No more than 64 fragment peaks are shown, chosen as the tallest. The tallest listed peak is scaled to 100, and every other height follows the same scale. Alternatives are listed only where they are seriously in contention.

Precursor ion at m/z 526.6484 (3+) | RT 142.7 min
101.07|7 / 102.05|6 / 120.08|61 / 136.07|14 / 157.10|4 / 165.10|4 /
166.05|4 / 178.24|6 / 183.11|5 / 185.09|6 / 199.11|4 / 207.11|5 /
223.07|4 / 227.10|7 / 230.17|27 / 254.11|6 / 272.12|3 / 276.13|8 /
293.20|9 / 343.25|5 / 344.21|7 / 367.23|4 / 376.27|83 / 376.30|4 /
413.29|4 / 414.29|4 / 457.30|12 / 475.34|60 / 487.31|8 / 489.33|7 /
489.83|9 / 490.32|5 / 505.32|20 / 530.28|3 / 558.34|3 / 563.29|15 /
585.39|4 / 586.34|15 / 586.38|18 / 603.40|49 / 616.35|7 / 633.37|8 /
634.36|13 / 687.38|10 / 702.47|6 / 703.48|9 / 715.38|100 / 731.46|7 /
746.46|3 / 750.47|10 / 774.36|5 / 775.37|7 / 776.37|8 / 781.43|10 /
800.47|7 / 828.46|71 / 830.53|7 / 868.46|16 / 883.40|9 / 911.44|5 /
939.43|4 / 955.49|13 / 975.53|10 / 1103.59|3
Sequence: [+229.1629]-NLEELFQVK[+229.1629]
Posterior probability: 99%
Molecular formula: C67[13C]8H122N14[15N]2O20 | Monoisotopic mass: 1576.9230 Da | Error: +0.2 ppm | Bonds covered: 8 of 8 | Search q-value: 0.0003 | Measured neutral mass: 1576.923 Da
What each peak is: 101.07 (imm. Q), 102.05 (imm. E), 120.08 (imm. F), 230.17 (cleaved tag), 276.13 (int FQ), 344.21 (b1), 367.23 (y4-NH3(2+)), 376.27 (y1), 457.30 (b2), 475.34 (y2), 558.34 (a3), 585.39 (y3-H2O), 586.34 (b3), 586.38 (y3-NH3), 603.40 (y3), 687.38 (a4), 715.38 (b4), 750.47 (y4), 800.47 (a5), 828.46 (b5), 975.53 (b6), 1103.59 (b7)

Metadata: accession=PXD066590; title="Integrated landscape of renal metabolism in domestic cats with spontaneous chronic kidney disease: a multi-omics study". The sample analysed here came from Felis catus. Sample details: material: kidney cortex. The proteins had been digested by trypsin. Note that the instrument was Orbitrap Fusion Lumos.